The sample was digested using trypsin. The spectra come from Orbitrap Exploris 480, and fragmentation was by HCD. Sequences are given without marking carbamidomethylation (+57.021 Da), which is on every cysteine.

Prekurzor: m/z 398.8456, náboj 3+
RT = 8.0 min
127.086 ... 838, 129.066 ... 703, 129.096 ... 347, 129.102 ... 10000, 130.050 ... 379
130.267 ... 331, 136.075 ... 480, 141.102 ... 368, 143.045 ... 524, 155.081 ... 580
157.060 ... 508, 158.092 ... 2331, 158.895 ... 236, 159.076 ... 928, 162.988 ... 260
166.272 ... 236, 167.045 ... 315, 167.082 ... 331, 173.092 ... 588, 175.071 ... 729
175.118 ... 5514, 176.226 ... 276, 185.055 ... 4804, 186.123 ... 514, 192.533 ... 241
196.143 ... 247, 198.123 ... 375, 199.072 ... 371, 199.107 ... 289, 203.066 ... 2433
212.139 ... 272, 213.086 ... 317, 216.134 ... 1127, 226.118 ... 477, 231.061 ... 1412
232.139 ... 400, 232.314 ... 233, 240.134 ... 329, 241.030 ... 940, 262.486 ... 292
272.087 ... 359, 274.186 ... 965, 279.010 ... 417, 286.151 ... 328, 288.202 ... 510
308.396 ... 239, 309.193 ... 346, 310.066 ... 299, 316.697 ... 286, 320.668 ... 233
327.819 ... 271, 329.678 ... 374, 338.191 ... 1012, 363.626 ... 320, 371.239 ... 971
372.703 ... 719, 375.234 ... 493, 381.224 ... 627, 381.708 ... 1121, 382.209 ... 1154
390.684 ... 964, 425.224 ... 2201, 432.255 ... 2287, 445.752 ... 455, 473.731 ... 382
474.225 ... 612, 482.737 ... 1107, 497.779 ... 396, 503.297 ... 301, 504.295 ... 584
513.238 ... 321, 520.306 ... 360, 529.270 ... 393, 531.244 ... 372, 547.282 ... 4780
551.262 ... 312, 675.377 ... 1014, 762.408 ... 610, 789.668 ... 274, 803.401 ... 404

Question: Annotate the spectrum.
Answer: {"int SS-H2O": 157.060, "y1-NH3": 158.092, "int GT": 159.076, "int SS": 175.071, "y1": 175.118, "int SK-H2O": 198.123, "a2": 203.066, "int SK": 216.134, "b2": 231.061, "y2": 274.186, "y6-NH3(2+)": 329.678, "y6(2+)": 338.191, "y7-H2O(2+)": 372.703, "y3": 375.234, "y7(2+)": 381.708, "y8(2+)": 425.224, "y4": 432.255, "y9-H2O(2+)": 473.731, "y9-NH3(2+)": 474.225, "y9(2+)": 482.737, "y5-H2O": 529.270, "y10-H2O(2+)": 531.244, "y5": 547.282, "y6": 675.377, "y7": 762.408}

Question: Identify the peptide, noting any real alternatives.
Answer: DDDSSKDGTVR
Probability: 99%